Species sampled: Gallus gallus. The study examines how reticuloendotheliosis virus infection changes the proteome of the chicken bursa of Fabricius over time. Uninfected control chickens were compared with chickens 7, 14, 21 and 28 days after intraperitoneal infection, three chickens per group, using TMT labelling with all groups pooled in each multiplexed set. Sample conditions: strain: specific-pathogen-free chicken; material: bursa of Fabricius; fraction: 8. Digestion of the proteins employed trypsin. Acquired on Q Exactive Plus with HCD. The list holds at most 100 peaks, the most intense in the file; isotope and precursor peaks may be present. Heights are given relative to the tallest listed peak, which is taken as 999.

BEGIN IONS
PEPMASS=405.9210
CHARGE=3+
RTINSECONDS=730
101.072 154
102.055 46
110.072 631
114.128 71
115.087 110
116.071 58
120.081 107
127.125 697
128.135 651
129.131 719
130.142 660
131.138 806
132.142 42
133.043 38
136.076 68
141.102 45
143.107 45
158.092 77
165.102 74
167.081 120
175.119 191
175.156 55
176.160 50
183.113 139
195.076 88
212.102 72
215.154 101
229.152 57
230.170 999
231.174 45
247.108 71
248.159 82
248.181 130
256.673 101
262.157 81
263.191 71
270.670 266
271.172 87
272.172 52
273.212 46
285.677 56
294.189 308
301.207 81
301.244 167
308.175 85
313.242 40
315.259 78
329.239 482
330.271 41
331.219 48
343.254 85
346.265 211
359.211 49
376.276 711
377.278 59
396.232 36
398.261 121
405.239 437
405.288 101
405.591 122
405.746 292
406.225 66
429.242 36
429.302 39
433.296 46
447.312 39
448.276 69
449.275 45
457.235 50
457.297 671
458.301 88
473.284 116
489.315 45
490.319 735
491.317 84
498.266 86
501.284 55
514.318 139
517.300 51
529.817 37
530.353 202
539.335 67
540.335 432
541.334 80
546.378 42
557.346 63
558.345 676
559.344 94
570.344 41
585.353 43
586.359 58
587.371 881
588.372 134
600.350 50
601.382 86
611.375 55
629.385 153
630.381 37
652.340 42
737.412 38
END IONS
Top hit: (+229.16)-VQTAPNK(+229.16), high
Mods: a TMT 6/10/11-plex tag on the N-terminus and a TMT 6/10/11-plex tag on K7 | Elemental formula: C48[13C]8H96N12[15N]2O15 | Matched intensity: 63%
Matched peaks: y1 376.276, y2 490.319, y3 587.371, y3(2+) 294.189, b1 329.239, b2 457.297, b3 558.345, b4 629.385, y3-NH3 570.344, y3-NH3(2+) 285.677, b3-H2O 540.335, b4-H2O 611.375, a1 301.244, a2 429.302, a3 530.353, int. PN 212.102, immonium Q 101.072, cleaved tag 230.170, reporter ion 127.125, reporter ion 128.135, reporter ion 129.131, reporter ion 130.142, reporter ion 131.138, reporter ion iso1 132.142, cleaved tag iso1 231.174, y1 iso1 377.278, b2 iso1 458.301, b3-H2O iso1 541.334, b3 iso1 559.344, y3 iso1 588.372